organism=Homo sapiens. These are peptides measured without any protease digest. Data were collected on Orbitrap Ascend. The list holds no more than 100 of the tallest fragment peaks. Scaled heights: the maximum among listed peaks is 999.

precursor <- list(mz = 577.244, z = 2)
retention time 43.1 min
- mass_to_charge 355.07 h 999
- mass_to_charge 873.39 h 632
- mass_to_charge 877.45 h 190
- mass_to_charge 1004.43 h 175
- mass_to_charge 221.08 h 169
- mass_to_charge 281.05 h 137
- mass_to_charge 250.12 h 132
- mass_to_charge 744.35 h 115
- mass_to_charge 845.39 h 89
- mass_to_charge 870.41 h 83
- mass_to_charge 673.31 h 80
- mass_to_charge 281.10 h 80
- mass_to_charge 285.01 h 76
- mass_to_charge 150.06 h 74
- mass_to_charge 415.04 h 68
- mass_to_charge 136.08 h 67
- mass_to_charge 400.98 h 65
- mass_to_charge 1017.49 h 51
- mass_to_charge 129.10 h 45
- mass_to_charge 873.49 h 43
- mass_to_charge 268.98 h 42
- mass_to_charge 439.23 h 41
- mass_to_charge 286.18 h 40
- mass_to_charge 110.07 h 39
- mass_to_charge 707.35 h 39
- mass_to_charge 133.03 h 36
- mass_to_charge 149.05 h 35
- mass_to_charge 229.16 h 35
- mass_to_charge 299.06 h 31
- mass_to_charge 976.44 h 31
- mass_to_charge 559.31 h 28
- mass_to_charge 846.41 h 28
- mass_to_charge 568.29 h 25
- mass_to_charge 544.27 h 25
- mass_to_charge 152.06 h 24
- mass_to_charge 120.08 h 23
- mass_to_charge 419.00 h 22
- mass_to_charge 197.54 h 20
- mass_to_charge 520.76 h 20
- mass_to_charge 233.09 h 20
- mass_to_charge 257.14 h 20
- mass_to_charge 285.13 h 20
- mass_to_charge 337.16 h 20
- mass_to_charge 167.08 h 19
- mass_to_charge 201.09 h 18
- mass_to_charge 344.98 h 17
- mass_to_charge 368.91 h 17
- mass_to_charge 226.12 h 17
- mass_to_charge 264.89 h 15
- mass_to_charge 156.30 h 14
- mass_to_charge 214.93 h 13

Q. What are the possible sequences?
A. RQMQEAEMM (prob. 99%)

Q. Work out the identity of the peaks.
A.
b7 873.39
b8 1004.43
b6 744.35
a7 845.39
b5 673.31
y2 281.10
y1 150.06
a8 976.44
b4 544.27
b5^2+ 337.16

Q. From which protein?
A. Protein sel-1 homolog 1 (SEL1L, Q9UBV2), residues 178 to 186.

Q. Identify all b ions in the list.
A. b4, b5, b6, b7 and b8.

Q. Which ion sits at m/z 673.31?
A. m/z 673.31 represents b5, namely the first 5 residues (RQMQE), charge 1+.

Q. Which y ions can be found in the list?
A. y1 and y2.